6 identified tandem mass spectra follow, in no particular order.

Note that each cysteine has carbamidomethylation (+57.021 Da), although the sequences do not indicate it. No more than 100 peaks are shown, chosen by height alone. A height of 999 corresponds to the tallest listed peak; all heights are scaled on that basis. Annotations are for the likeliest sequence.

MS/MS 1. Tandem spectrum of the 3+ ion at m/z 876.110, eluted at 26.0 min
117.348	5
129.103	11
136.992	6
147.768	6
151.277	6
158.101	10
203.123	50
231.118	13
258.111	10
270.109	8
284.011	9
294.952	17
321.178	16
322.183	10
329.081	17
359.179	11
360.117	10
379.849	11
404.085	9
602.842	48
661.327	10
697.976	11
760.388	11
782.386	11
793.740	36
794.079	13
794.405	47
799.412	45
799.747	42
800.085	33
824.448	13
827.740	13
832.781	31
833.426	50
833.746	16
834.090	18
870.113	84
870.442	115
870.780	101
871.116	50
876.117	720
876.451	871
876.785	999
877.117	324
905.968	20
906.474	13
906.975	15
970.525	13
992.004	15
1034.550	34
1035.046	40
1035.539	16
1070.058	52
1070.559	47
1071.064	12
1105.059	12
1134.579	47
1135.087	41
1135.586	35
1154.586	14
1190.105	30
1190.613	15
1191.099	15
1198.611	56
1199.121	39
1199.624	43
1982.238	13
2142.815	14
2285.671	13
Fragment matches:
| m/z | ion |
|---|---|
| 321.178 | y3 |
| 602.842 | y10++ |
| 760.388 | y13++ |
| 824.448 | y14++ |
| 905.968 | y15++ |
| 1034.550 | y17++ |
| 1070.058 | y18++ |
| 1134.579 | y19++ |
| 1198.611 | y20++ |
| 799.412 | y20+++ |
| 231.118 | b2 |
| 359.179 | b3 |
| 129.103 | y1-H2O |
| 1190.105 | y20-NH3++ |
| 203.123 | a2 |
| 870.113 | precursor-H2O+++ |
| 876.117 | precursor+++ |
| 258.111 | internal-QE |
| 799.747 | y20+++ isotope |
| 800.085 | y20+++ 2nd isotope |
| 870.442 | precursor-H2O+++ isotope |
| 870.780 | precursor-H2O+++ 2nd isotope |
| 871.116 | precursor-H2O+++ 3rd isotope |
| 876.451 | precursor+++ isotope |
| 876.785 | precursor+++ 2nd isotope |
| 877.117 | precursor+++ 3rd isotope |
| 906.474 | y15++ isotope |
| 906.975 | y15++ 2nd isotope |
| 1035.046 | y17++ isotope |
| 1035.539 | y17++ 2nd isotope |
| 1070.559 | y18++ isotope |
| 1071.064 | y18++ 2nd isotope |
| 1135.087 | y19++ isotope |
| 1135.586 | y19++ 2nd isotope |
| 1190.613 | y20-NH3++ isotope |
| 1199.121 | y20++ isotope |
| 1199.624 | y20++ 2nd isotope |
Peptide: MVQEAEKYKAEDEKQRDKVSSK
P(correct): 0.90
Close rivals: n/a
Source protein: Heat shock cognate 71 kDa protein (HSPA8, P11142)
Organism: Homo sapiens

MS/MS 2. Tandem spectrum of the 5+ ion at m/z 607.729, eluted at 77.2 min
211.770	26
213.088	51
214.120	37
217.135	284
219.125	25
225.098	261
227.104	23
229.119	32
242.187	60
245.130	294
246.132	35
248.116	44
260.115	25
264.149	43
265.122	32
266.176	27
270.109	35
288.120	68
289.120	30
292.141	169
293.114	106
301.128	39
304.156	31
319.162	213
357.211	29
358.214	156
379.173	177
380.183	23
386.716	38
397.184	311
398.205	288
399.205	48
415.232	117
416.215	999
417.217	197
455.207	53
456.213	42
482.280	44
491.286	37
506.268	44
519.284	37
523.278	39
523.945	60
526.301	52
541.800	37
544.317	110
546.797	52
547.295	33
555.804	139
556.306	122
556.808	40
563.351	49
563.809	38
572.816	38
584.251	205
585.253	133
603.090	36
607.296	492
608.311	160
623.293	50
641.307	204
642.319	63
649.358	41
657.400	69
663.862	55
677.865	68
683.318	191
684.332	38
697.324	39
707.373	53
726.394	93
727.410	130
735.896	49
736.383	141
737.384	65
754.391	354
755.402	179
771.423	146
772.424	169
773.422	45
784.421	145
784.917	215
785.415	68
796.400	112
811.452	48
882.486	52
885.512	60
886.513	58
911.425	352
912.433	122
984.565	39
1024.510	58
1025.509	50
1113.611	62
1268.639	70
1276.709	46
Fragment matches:
| m/z | ion |
|---|---|
| 319.162 | y3 |
| 416.215 | y4 |
| 544.317 | y5 |
| 657.400 | y6 |
| 772.424 | y7 |
| 386.716 | y7++ |
| 885.512 | y8 |
| 984.565 | y9 |
| 1113.611 | y10 |
| 1276.709 | y11 |
| 707.373 | y12++ |
| 735.896 | y13++ |
| 784.421 | y14++ |
| 523.278 | y14+++ |
| 225.098 | b2 |
| 397.184 | b4 |
| 641.307 | b6 |
| 754.391 | b7 |
| 882.486 | b8 |
| 491.286 | b9++ |
| 555.804 | b10++ |
| 677.865 | b12++ |
| 811.452 | b15++ |
| 398.205 | y4-H2O |
| 264.149 | y5-NH3++ |
| 379.173 | b4-H2O |
| 623.293 | b6-H2O |
| 736.383 | b7-H2O |
| 482.280 | b9-H2O++ |
| 546.797 | b10-H2O++ |
| 726.394 | a7 |
| 213.088 | internal-PN(+0.98) |
| 217.135 | internal-PF-CO |
| 227.104 | internal-EP |
| 229.119 | internal-VE |
| 242.187 | internal-LK |
| 245.130 | internal-PF |
| 265.122 | internal-YE-CO |
| 270.109 | internal-PN(+0.98)G |
| 292.141 | internal-PGH |
| 293.114 | internal-YE |
| 358.214 | internal-PFL |
| 417.217 | internal-ATPF |
| 455.207 | internal-PGHY |
| 584.251 | internal-PGHYE |
| 683.318 | internal-PGHYEV |
| 246.132 | internal-PF isotope |
| 399.205 | y4-H2O isotope |
| 547.295 | b10-H2O++ isotope |
| 556.306 | b10++ isotope |
| 556.808 | b10++ 2nd isotope |
| 585.253 | internal-PGHYE isotope |
| 737.384 | b7-H2O isotope |
| 773.422 | y7 isotope |
| 784.917 | y14++ isotope |
| 785.415 | y14++ 2nd isotope |
| 886.513 | y8 isotope |
Peptide: HSATPFLKVEPFLPGHYEVLDLKPN(+0.98)GK
P(correct): 0.99
Close rivals: n/a
Source protein: Asparagine synthetase [glutamine-hydrolyzing] (ASNS, P08243)
Organism: Homo sapiens

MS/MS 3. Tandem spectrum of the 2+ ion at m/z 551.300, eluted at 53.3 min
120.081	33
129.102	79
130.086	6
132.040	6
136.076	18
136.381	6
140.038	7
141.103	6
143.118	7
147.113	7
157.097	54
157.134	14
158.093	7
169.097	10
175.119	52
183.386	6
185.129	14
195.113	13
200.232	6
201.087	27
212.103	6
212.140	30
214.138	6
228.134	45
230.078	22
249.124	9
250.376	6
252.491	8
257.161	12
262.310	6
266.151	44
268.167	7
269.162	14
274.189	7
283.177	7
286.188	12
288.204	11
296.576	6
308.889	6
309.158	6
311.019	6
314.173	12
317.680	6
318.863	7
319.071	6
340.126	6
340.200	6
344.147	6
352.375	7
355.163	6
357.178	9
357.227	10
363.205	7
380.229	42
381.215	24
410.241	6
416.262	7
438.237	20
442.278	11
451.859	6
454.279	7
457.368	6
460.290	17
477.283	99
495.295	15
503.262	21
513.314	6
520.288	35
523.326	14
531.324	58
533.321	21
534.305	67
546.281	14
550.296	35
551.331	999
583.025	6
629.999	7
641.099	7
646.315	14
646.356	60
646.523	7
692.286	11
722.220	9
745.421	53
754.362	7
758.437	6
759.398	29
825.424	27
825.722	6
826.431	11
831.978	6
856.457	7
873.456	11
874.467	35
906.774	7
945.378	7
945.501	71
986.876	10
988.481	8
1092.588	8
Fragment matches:
| m/z | ion |
|---|---|
| 175.119 | y1 |
| 274.189 | y2 |
| 460.290 | y4 |
| 531.324 | y5 |
| 646.356 | y6 |
| 745.421 | y7 |
| 874.467 | y8 |
| 945.501 | y9 |
| 157.097 | b1 |
| 228.134 | b2 |
| 357.178 | b3 |
| 158.093 | y1-NH3 |
| 257.161 | y2-NH3 |
| 442.278 | y4-H2O |
| 513.314 | y5-H2O |
| 856.457 | y8-H2O |
| 438.237 | b4-H2O |
| 129.102 | a1 |
| 344.147 | internal-EVD |
Peptide: (+43.01)-IAEVDASVVR
P(correct): 0.99
Close rivals: n/a
Source protein: Cytochrome b-c1 complex subunit 1, mitochondrial (UQCRC1, P31930)
Organism: Homo sapiens

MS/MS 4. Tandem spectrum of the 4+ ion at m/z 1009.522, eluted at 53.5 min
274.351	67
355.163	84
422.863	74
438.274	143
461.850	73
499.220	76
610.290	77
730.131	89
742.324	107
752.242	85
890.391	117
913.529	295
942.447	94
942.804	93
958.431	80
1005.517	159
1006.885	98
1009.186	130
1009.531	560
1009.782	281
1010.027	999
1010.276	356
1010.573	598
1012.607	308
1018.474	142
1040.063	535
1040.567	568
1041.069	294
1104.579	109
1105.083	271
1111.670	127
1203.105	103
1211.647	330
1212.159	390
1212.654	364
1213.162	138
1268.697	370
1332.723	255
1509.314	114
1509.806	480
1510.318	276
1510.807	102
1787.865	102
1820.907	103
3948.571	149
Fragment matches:
| m/z | ion |
|---|---|
| 438.274 | y4 |
| 913.529 | y8 |
| 1012.607 | y9 |
| 1111.670 | y10 |
| 1040.063 | y18++ |
| 1104.579 | y19++ |
| 1211.647 | y21++ |
| 1509.314 | y26++ |
| 890.391 | b7 |
| 1018.474 | b8 |
| 942.447 | b23+++ |
| 742.324 | b6-NH3 |
| 355.163 | internal-PQE |
| 1040.567 | y18++ isotope |
| 1041.069 | y18++ 2nd isotope |
| 1105.083 | y19++ isotope |
| 1212.159 | y21++ isotope |
| 1212.654 | y21++ 2nd isotope |
| 1213.162 | y21++ 3rd isotope |
Peptide: KMQQENMKPQEQLTLEPYERDHAVVVGVYRPPPK
P(correct): 0.90
Close rivals: n/a
Source protein: rRNA 2'-O-methyltransferase fibrillarin (FBL, P22087)
Organism: Homo sapiens

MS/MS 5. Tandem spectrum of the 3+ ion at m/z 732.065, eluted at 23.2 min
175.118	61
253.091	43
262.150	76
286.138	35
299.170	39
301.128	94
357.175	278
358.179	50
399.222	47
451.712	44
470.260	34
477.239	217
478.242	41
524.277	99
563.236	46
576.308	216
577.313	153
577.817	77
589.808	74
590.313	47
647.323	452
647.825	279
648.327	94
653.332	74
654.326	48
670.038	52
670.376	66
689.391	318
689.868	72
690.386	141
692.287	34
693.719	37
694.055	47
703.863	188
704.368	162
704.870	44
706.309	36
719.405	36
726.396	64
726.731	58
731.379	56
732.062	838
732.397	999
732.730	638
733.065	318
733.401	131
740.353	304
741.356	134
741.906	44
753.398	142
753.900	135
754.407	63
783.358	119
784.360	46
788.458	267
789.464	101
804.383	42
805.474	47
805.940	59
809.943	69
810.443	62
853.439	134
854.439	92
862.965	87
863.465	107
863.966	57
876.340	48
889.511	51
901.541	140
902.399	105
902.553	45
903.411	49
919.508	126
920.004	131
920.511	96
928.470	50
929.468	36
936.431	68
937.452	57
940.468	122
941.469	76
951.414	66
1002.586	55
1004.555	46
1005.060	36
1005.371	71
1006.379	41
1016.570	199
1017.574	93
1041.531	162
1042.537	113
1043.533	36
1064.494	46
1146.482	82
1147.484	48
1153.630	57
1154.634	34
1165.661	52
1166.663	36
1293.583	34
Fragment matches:
| m/z | ion |
|---|---|
| 175.118 | y1 |
| 477.239 | y5 |
| 576.308 | y6 |
| 689.391 | y7 |
| 788.458 | y8 |
| 901.541 | y9 |
| 1016.570 | y10 |
| 1153.630 | y11 |
| 862.965 | y16++ |
| 919.508 | y17++ |
| 357.175 | b3 |
| 470.260 | b4 |
| 928.470 | b8 |
| 589.808 | b10++ |
| 647.323 | b11++ |
| 703.863 | b12++ |
| 753.398 | b13++ |
| 809.943 | b14++ |
| 732.062 | precursor+++ |
| 253.091 | internal-HD |
| 358.179 | b3 isotope |
| 478.242 | y5 isotope |
| 577.313 | y6 isotope |
| 590.313 | b10++ isotope |
| 647.825 | b11++ isotope |
| 648.327 | b11++ 2nd isotope |
| 704.368 | b12++ isotope |
| 704.870 | b12++ 2nd isotope |
| 732.397 | precursor+++ isotope |
| 732.730 | precursor+++ 2nd isotope |
| 733.065 | precursor+++ 3rd isotope |
| 753.900 | b13++ isotope |
| 754.407 | b13++ 2nd isotope |
| 789.464 | y8 isotope |
| 810.443 | b14++ isotope |
| 863.465 | y16++ isotope |
| 863.966 | y16++ 2nd isotope |
| 920.004 | y17++ isotope |
| 920.511 | y17++ 2nd isotope |
| 929.468 | b8 isotope |
| 1017.574 | y10 isotope |
| 1154.634 | y11 isotope |
Peptide: (+42.01)-DAKLDKSQIHDIVLVGGSTR
P(correct): 0.95
Close rivals: n/a
Source protein: Heat shock cognate 71 kDa protein (HSPA8, P11142)
Organism: Homo sapiens

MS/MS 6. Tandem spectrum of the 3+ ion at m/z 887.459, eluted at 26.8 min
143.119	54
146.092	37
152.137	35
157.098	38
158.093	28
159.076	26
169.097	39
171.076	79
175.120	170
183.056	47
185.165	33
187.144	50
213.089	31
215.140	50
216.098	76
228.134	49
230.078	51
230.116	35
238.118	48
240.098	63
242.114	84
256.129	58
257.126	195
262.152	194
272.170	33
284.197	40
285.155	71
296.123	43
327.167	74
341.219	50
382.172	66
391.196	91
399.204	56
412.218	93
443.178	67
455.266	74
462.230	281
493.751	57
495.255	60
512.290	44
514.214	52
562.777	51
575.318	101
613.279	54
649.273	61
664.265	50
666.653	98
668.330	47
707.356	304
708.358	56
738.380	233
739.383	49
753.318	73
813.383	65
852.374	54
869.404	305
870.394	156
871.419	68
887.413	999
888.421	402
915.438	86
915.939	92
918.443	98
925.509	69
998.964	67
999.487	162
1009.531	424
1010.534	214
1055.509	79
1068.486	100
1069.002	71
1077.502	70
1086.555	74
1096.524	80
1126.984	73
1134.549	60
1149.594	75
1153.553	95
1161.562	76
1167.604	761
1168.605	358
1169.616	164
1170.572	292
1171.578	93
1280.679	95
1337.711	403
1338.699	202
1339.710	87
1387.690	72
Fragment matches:
| m/z | ion |
|---|---|
| 175.120 | y1 |
| 262.152 | y2 |
| 391.196 | y3 |
| 462.230 | y4 |
| 575.318 | y5 |
| 738.380 | y6 |
| 1009.531 | y9 |
| 1167.604 | y11 |
| 1280.679 | y12 |
| 1337.711 | y13 |
| 257.126 | b2 |
| 869.404 | b8 |
| 1096.524 | b10 |
| 1153.553 | b11 |
| 158.093 | y1-NH3 |
| 1149.594 | y11-H2O |
| 240.098 | b2-NH3 |
| 852.374 | b8-NH3 |
| 159.076 | internal-GT |
| 187.144 | internal-TL-CO |
| 213.089 | internal-PD |
| 215.140 | internal-TL |
| 216.098 | internal-GTG |
| 228.134 | internal-LN |
| 284.197 | internal-AVL |
| 285.155 | internal-LNG |
| 341.219 | internal-K(+42.01)GL |
| 443.178 | internal-PDTE |
| 455.266 | internal-LNGK(+42.01) |
| 514.214 | internal-PDTEA |
| 143.119 | immonium K(ac) |
| 739.383 | y6 isotope |
| 1010.534 | y9 isotope |
| 1168.605 | y11 isotope |
| 1169.616 | y11 2nd isotope |
Peptide: QQPDTEAVLNGK(+42.01)GLGTGTLYIAESR
P(correct): 0.99
Close rivals: n/a
Source protein: Methylosome subunit pICln (CLNS1A, P54105)
Organism: Homo sapiens

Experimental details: Sample organism: Homo sapiens. Digestion enzyme: trypsin. Spectra were acquired by HCD fragmentation.